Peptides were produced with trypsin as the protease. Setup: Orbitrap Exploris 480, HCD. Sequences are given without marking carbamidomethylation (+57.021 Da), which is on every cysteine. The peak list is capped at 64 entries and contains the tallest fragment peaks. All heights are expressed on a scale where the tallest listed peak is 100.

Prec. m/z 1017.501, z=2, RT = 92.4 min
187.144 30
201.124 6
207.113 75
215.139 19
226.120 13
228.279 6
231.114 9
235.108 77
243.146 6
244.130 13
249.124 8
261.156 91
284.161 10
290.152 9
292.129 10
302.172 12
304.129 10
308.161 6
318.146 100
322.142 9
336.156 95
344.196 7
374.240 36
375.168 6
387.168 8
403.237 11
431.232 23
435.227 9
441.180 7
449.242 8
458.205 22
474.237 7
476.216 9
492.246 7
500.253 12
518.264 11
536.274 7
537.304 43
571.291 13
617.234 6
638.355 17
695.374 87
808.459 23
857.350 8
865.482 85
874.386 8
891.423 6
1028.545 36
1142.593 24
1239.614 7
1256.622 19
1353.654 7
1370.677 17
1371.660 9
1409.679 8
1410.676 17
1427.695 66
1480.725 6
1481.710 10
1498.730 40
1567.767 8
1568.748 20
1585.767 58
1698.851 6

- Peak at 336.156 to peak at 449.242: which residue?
  The interval measures 113.086 and matches leucine or isoleucine (L/I), residue mass 113.084.

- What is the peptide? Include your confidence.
  SFTLSAGNNNYGLGTYINK
P(correct): 0.99
Competing matches: none found

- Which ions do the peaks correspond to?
  - 187.144: internal TL-CO
- 201.124: internal LS
- 207.113: a2+
- 215.139: internal TL
- 231.114: internal FT-H2O
- 235.108: b2+
- 243.146: y2-H2O+
- 244.130: y2-NH3+
- 249.124: internal FT
- 261.156: y2+
- 284.161: internal TLS-H2O
- 302.172: internal TLS
- 304.129: internal GTY-H2O
- 308.161: a3+
- 318.146: b3-H2O+
- 322.142: internal GTY
- 336.156: b3+
- 374.240: y3+
- 431.232: b4-H2O+
- 435.227: internal LGTY
- 449.242: b4+
- 492.246: internal TYIN
- 518.264: b5-H2O+
- 536.274: b5+
- 537.304: y4+
- 638.355: y5+
- 695.374: y6+
- 808.459: y7+
- 865.482: y8+
- 1028.545: y9+
- 1142.593: y10+
- 1239.614: y11-NH3+
- 1256.622: y11+
- 1353.654: y12-NH3+
- 1370.677: y12+
- 1409.679: y13-H2O+
- 1410.676: y13-NH3+
- 1427.695: y13+
- 1480.725: y14-H2O+
- 1481.710: y14-NH3+
- 1498.730: y14+
- 1567.767: y15-H2O+
- 1568.748: y15-NH3+
- 1585.767: y15+
- 1698.851: y16+